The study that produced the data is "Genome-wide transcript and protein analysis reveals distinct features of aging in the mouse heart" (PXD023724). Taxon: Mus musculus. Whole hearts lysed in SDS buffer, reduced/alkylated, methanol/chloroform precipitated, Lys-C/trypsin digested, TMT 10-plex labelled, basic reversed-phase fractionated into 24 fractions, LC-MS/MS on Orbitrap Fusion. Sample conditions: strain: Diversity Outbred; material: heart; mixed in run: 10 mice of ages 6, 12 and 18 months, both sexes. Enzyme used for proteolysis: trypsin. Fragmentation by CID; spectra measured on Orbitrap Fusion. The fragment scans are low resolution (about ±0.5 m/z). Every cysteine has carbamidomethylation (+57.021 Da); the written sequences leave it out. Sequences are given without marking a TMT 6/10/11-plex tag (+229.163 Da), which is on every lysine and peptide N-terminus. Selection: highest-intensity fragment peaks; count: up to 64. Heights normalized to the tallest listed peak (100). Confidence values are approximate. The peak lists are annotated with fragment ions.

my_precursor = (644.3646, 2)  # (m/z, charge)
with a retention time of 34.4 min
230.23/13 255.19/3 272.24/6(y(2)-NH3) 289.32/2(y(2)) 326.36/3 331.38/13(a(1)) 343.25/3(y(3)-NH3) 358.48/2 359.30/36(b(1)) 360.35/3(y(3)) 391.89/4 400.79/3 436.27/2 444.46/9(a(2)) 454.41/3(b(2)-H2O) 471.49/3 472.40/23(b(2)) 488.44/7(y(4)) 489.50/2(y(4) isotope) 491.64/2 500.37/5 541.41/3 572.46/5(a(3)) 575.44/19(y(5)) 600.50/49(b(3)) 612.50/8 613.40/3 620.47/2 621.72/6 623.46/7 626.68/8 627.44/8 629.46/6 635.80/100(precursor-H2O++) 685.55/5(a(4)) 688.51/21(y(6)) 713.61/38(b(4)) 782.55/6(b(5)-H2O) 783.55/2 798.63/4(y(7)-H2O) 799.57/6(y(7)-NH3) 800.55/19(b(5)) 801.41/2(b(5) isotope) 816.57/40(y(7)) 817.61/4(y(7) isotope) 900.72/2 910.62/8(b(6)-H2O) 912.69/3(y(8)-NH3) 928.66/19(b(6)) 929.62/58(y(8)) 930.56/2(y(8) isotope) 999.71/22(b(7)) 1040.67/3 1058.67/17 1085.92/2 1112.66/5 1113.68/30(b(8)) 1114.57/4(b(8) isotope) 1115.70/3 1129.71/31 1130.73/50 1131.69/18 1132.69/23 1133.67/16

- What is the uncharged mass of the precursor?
  Computed: 1286.715 Da. Method: (m/z − 1.00728) × 2.

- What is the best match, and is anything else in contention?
  EIQLSQANR [0.99]

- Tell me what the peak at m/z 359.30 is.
  The m/z 359.30 peak is b(1), meaning the first residue (E), charge 1+.

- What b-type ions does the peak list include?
  b1, b2, b3, b4, b5, b6, b7 and b8.

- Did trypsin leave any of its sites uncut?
  No, none.

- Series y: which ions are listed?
  y2, y3, y4, y5, y6, y7 and y8.